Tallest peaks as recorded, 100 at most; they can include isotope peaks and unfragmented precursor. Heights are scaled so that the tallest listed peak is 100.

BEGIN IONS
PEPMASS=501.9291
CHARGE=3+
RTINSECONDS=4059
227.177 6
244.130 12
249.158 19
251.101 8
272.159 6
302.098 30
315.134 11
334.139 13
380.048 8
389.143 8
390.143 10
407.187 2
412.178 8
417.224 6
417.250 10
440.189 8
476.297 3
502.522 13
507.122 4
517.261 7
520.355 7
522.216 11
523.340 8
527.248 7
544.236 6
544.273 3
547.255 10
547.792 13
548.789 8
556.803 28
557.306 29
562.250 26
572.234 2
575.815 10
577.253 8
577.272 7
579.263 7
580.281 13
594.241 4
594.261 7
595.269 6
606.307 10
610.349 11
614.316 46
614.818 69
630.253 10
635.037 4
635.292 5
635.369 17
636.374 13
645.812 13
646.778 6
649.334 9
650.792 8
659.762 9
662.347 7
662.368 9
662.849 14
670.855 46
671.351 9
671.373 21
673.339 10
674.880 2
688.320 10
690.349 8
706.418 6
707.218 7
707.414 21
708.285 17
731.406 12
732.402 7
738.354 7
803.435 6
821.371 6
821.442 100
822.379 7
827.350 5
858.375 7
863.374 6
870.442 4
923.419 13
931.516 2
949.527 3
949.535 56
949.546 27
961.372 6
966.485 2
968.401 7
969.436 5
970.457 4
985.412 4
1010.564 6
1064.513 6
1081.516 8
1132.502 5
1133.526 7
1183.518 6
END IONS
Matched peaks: 520.355 -> y4, 635.369 -> y5, 706.418 -> y6, 821.442 -> y7, 949.535 -> y8, 556.803 -> y9++, 614.316 -> y10++, 670.855 -> y11++, 803.435 -> y7-H2O, 931.516 -> y8-H2O, 547.792 -> y9-H2O++, 662.347 -> y11-NH3++, 249.158 -> a2, 302.098 -> internal DAD, 334.139 -> internal ADF, 522.216 -> internal DYKD, 557.306 -> y9++ isotope, 614.818 -> y10++ isotope, 636.374 -> y5 isotope, 671.351 -> y11++ isotope
Putative peptide: YIDYKDADFLLK, 99%
Mods: none; Backbone bonds with an ion: 8 of 11; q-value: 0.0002; Taxon: Flavobacterium johnsoniae

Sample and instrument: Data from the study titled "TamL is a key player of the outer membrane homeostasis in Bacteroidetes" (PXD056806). The material is from Flavobacterium johnsoniae. The sample was digested using trypsin. Run on timsTOF Pro.